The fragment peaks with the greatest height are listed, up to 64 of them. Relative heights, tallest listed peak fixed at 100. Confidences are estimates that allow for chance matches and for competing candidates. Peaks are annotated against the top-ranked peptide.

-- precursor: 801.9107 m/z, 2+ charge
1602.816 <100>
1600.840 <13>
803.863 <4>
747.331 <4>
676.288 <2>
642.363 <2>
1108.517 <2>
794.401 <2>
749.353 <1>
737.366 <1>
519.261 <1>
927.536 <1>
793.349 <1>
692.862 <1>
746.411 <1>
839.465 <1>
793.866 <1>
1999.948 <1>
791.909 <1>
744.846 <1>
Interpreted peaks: 642.363: b6, 676.288: y6, 747.331: y7, 839.465: b7-NH3, 927.536: b8, 1108.517: y9, 1602.816: p
Top candidate: APVNIFK(+86.04)AGADEER
How sure: tentative

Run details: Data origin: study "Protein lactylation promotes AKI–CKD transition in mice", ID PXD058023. Derived from Mus musculus. Sample details: material: kidney. Digestion was done with trypsin. Spectra from timsTOF Pro. Where isotope peaks gave a fragment's charge, it was converted to its singly charged m/z.